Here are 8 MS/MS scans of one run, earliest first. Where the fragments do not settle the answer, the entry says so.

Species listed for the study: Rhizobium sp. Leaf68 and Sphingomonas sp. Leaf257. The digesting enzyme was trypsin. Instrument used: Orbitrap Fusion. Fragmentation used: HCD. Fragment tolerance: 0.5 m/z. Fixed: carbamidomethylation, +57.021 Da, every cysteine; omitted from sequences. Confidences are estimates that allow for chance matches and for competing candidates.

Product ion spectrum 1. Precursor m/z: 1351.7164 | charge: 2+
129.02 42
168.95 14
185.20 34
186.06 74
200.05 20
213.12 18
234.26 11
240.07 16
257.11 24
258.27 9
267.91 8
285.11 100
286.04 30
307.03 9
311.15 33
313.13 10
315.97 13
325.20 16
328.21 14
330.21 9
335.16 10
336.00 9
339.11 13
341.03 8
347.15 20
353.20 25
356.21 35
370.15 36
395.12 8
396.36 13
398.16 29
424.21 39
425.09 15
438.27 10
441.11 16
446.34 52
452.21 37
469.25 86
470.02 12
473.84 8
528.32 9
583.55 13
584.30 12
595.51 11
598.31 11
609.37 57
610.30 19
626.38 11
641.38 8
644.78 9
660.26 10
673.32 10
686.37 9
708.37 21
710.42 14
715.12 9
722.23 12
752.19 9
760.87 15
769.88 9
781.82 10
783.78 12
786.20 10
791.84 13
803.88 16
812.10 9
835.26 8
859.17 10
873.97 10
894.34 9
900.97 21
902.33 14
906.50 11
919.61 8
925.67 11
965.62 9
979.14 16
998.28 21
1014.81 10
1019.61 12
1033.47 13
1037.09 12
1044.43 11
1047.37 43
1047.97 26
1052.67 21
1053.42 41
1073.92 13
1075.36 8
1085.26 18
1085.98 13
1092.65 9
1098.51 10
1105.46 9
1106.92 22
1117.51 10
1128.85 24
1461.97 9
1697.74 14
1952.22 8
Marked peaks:
* 129.02 = y1-H2O
* 168.95 = b2-NH3
* 186.06 = b2
* 234.26 = y2
* 257.11 = a3
* 285.11 = b3
* 330.21 = y3-NH3
* 347.15 = y3
* 370.15 = a4
* 398.16 = b4
* 446.34 = y4
* 452.21 = b5-NH3
* 469.25 = b5
* 609.37 = y5
* 610.30 = y5 iso1
* 708.37 = y6
* 906.50 = y8-H2O
* 1047.37 = b20 2+
* 1052.67 = b11 or y9
* 1053.42 = y19 2+
Top candidate: GQVLAKPGSITPHTDFQSEVYVLSK picked at isotope +1
Probability: 75%
Lower-ranked matches: GQVLAKPGSITPHTDFQ[Deamidated]SEVYVLSK (15%)

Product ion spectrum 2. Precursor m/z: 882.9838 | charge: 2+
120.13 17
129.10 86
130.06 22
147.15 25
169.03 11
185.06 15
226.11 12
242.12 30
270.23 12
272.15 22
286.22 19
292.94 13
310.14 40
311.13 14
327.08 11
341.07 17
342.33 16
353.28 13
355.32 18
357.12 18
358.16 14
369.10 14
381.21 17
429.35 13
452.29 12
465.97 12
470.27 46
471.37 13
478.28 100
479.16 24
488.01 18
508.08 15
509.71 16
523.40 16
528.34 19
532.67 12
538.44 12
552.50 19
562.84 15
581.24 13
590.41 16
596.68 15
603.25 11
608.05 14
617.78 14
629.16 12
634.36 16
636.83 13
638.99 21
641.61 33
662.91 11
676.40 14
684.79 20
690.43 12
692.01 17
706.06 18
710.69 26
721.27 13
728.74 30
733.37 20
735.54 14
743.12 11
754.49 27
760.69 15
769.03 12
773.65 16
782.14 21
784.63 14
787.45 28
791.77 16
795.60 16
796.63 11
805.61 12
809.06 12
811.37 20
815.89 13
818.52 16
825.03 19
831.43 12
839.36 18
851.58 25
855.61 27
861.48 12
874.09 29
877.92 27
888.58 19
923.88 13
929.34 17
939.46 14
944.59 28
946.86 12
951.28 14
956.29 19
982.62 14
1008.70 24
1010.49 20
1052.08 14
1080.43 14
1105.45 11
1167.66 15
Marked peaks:
* 129.10 = y1-H2O
* 147.15 = y1
* 242.12 = b2
* 310.14 = y2
* 355.32 = b3
* 381.21 = y3
* 452.29 = b4-H2O
* 470.27 = b4
* 471.37 = b4 iso1
* 478.28 = y4
* 479.16 = y4 iso1
* 581.24 = b5-NH3
* 641.61 = y5
* 754.49 = y6
* 956.29 = y8
* 1010.49 = b9
Top candidate: LKLDQPLSDIYPAYK picked at isotope +1
Probability: 99%

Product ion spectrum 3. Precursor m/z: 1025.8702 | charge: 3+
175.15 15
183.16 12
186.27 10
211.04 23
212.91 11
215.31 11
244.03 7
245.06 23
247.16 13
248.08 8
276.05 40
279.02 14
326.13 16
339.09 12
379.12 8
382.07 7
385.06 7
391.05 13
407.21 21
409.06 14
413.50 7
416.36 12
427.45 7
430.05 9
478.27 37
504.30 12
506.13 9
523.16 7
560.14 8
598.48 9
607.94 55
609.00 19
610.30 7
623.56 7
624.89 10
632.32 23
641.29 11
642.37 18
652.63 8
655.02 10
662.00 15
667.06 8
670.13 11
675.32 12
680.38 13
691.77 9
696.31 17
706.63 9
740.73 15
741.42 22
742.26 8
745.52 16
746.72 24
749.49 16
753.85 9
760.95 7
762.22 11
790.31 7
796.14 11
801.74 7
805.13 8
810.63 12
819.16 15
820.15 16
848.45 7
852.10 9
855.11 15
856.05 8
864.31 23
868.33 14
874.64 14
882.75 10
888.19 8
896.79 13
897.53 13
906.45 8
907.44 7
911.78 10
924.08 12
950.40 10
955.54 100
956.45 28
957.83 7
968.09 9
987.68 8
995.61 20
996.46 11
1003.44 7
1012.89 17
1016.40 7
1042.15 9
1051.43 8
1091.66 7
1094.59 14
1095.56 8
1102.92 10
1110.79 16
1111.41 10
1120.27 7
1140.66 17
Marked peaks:
* 175.15 = y1
* 244.03 = b3
* 276.05 = y2
* 379.12 = a4
* 391.05 = y3
* 407.21 = b4
* 478.27 = y8 2+ or a5
* 504.30 = y4
* 506.13 = b5
* 632.32 = y5
* 745.52 = y6
* 749.49 = b7
* 762.22 = b14 2+
* 819.16 = b15 2+ or y22 3+
* 848.45 = b8
* 955.54 = y8
* 956.45 = y8 iso1
* 968.09 = b18 2+
* 995.61 = b9
* 1094.59 = b10
* 1095.56 = b10 iso1
* 1140.66 = y10
Top candidate: VSGYVDKVFVGENQNVQAGQPLLQIDTR picked at isotope +1
Probability: 99%

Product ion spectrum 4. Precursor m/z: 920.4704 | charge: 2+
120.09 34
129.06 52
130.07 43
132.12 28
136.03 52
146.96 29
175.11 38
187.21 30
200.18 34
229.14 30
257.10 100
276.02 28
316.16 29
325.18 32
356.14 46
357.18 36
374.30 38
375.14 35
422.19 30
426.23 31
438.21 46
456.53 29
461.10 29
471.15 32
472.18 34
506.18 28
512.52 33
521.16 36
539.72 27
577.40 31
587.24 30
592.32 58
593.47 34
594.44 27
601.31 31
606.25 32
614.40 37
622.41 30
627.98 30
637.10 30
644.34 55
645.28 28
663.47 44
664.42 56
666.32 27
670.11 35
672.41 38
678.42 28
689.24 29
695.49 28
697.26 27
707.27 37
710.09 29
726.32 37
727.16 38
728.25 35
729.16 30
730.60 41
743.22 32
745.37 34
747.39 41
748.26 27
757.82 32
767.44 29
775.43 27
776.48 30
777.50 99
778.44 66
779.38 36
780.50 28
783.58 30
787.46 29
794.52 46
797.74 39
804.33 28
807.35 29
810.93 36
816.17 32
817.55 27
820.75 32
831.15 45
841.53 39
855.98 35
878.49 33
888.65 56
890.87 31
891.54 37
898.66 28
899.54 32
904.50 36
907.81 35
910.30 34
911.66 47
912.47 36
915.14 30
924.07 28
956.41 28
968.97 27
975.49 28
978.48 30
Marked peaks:
* 120.09 = F immonium
* 129.06 = b2
* 136.03 = Y immonium
* 146.96 = y1
* 229.14 = a3 or y2-NH3
* 257.10 = b3
* 356.14 = b4
* 374.30 = y3
* 471.15 = b5
* 521.16 = y4
* 592.32 = y5
* 663.47 = y6
* 777.50 = y8
* 855.98 = y16 2+
* 891.54 = y17 2+
Top candidate: GAQVDYVESLGGAAFQVK picked at isotope +1
Probability: 99%

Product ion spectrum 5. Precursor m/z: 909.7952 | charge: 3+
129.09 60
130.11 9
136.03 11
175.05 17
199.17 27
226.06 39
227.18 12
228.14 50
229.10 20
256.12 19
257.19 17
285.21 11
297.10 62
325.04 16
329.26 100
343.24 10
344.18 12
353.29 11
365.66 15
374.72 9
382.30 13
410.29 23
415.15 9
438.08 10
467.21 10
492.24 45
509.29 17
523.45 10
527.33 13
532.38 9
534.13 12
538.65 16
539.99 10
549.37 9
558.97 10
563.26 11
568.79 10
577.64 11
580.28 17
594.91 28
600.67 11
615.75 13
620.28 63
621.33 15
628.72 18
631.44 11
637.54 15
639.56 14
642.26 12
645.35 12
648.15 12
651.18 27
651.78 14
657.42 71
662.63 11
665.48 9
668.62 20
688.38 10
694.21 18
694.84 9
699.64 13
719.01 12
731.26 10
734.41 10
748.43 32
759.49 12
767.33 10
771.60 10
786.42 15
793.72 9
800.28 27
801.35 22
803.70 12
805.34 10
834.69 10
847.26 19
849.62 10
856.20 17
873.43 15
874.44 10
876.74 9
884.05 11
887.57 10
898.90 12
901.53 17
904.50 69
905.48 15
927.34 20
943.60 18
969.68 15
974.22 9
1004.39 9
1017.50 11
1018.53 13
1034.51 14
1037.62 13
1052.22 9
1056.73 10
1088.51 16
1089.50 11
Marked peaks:
* 136.03 = Y immonium
* 175.05 = y1
* 199.17 = a2
* 329.26 = y3
* 492.24 = y4
* 523.45 = b10 2+
* 558.97 = b11 2+
* 563.26 = y5
* 615.75 = b12 2+
* 620.28 = y6
* 621.33 = y6 iso1
* 657.42 = y13 2+
* 748.43 = y7
* 856.20 = b17 2+
* 904.50 = y9
* 905.48 = y9 iso1
* 1017.50 = y10 or a10
* 1088.51 = y11 or a11
Top candidate: IIGSFN[Deamidated]HGSMANALPQALGVQGAYPGR
Probability: 70%
Lower-ranked matches: IIGSFNHGSMAN[Deamidated]ALPQALGVQGAYPGR (20%)

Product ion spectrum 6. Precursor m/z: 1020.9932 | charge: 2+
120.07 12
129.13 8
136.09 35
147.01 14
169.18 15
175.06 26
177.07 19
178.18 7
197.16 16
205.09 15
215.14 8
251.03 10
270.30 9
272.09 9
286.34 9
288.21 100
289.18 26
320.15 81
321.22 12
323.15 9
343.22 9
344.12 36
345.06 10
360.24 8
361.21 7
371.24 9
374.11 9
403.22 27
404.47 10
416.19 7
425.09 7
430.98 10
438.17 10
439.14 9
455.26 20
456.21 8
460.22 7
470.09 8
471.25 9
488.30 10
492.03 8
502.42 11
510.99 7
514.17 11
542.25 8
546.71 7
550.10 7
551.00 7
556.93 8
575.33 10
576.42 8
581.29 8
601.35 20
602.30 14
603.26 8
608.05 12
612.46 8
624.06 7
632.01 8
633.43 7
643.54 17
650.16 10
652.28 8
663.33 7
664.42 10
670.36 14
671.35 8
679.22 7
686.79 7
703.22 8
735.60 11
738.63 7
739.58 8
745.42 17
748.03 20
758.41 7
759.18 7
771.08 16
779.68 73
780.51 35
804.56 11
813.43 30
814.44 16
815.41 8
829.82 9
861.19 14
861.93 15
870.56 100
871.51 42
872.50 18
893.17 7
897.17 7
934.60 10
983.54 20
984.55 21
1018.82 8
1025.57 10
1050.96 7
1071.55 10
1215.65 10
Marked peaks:
* 120.07 = F immonium
* 136.09 = Y immonium
* 175.06 = y1
* 177.07 = a2
* 205.09 = b2
* 288.21 = y2
* 320.15 = b3
* 403.22 = y3
* 455.26 = a4
* 502.42 = y4
* 601.35 = y5
* 608.05 = y12 2+
* 679.22 = b6
* 779.68 = y15 2+
* 813.43 = y7
* 814.44 = y7 iso1
* 870.56 = y8
* 871.51 = y8 iso1
* 983.54 = y9
Top candidate: GFDYPVM[Oxidation]SGSIGPDVVDIR picked at isotope +1
Probability: 99%

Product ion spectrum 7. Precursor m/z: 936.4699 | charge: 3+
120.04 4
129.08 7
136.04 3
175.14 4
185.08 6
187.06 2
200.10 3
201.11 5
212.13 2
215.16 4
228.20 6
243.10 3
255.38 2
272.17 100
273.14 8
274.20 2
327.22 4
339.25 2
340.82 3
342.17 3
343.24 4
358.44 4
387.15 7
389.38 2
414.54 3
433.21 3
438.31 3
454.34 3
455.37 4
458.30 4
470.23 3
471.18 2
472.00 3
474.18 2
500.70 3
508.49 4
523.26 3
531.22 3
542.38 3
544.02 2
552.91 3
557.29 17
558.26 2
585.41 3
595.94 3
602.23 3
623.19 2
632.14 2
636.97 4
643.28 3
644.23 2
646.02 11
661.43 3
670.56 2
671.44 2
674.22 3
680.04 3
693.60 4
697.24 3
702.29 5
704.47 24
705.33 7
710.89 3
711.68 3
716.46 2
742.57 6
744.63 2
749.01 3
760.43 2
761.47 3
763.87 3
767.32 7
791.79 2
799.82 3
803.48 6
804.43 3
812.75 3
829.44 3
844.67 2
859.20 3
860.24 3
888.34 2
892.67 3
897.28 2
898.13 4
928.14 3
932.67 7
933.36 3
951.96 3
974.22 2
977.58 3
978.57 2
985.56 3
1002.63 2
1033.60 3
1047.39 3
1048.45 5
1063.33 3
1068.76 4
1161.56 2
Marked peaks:
* 120.04 = F immonium
* 175.14 = y1
* 228.20 = b2
* 272.17 = y2
* 327.22 = b3
* 387.15 = y3
* 438.31 = b4-NH3
* 455.37 = b4
* 542.38 = b5
* 557.29 = y5
* 558.26 = y5 iso1
* 646.02 = b13 2+
* 704.47 = y6
* 705.33 = y6 iso1
* 760.43 = b7
* 803.48 = y7
* 804.43 = y7 iso1
* 1033.60 = b10
* 1161.56 = y10
Top candidate: VKVQSFAGTDAADIELNDEVFGLDPR picked at isotope +1
Probability: 99%

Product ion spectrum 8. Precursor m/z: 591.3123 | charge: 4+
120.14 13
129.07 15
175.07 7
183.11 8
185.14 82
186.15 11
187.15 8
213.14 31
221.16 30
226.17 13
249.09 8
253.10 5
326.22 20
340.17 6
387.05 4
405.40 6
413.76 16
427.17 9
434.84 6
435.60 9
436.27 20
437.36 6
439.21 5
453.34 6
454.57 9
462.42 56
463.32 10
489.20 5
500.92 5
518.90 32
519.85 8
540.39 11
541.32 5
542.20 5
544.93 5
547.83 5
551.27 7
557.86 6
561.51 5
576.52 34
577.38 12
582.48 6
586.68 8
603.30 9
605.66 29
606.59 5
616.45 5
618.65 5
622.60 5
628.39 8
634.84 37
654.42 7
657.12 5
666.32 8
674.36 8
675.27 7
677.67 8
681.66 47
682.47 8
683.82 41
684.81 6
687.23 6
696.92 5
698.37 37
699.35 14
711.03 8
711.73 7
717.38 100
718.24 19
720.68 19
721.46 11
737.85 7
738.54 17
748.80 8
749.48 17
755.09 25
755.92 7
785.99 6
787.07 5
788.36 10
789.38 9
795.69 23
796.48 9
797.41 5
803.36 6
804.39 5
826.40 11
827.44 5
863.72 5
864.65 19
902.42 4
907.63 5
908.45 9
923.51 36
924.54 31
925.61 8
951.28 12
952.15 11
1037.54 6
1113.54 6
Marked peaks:
* 120.14 = F immonium
* 175.07 = y1
* 185.14 = a2
* 213.14 = b2
* 413.76 = y6 2+
* 436.27 = y3
* 437.36 = y3 iso1
* 462.42 = y7 2+
* 518.90 = y8 2+
* 540.39 = b10-H2O 2+
* 551.27 = y4
* 576.52 = y14 3+ or y9 2+
* 586.68 = precursor-H2O 4+
* 605.66 = y15 3+ or b11 2+
* 681.66 = y11 2+
* 683.82 = y17 3+
* 698.37 = y5
* 699.35 = y5 iso1
* 717.38 = y18 3+
* 755.09 = y19 3+
* 795.69 = y13 2+
* 826.40 = y6
* 827.44 = y6 iso1
* 907.63 = y15 2+
* 923.51 = y7
* 951.28 = y16 2+
Top candidate: VLTFSSHDLPIDLPKFDNFR picked at isotope +1
Probability: 99%